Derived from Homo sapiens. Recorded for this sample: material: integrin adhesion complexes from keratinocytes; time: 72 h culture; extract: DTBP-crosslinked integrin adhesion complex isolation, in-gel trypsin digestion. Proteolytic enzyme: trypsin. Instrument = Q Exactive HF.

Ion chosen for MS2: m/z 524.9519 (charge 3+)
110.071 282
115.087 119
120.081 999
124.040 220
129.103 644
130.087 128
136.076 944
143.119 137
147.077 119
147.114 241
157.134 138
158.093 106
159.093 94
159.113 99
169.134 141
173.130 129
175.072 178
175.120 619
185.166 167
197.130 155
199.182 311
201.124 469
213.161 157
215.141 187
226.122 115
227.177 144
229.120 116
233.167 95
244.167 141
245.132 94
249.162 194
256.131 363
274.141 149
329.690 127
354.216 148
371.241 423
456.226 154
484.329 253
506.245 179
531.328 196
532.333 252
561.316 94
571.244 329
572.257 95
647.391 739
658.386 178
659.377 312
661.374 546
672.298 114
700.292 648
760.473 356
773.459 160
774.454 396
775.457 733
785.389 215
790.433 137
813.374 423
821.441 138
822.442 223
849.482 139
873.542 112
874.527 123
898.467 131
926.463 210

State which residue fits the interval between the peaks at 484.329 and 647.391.
Subtraction gives 163.062, which matches the residue mass of tyrosine (Y) (163.063).

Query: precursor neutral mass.
Neutral mass = 3 × (m/z − 1.00728) = 1571.834 Da.

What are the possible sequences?
RSPDDELLYLPVR (confident, 99%)

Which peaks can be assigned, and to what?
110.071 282 ?
115.087 119 ?
120.081 999 ?
124.040 220 ?
129.103 644 ?
130.087 128 ?
136.076 944 Imm-Y
143.119 137 ?
147.077 119 ?
147.114 241 ?
157.134 138 ?
158.093 106 y1-NH3
159.093 94 ?
159.113 99 ?
169.134 141 ?
173.130 129 ?
175.072 178 ?
175.120 619 y1
185.166 167 ?
197.130 155 ?
199.182 311 ?
201.124 469 ?
213.161 157 ?
215.141 187 ?
226.122 115 ?
227.177 144 ?
229.120 116 ?
233.167 95 ?
244.167 141 ?
245.132 94 ?
249.162 194 ?
256.131 363 ?
274.141 149 ?
329.690 127 ?
354.216 148 y3-NH3
371.241 423 y3
456.226 154 b4
484.329 253 y4
506.245 179 ?
531.328 196 ?
532.333 252 ?
561.316 94 ?
571.244 329 b5
572.257 95 ?
647.391 739 y5
658.386 178 ?
659.377 312 ?
661.374 546 ?
672.298 114 a6
700.292 648 b6
760.473 356 y6
773.459 160 ?
774.454 396 ?
775.457 733 ?
785.389 215 ?
790.433 137 ?
813.374 423 b7
821.441 138 ?
822.442 223 ?
849.482 139 ?
873.542 112 ?
874.527 123 ?
898.467 131 a8
926.463 210 b8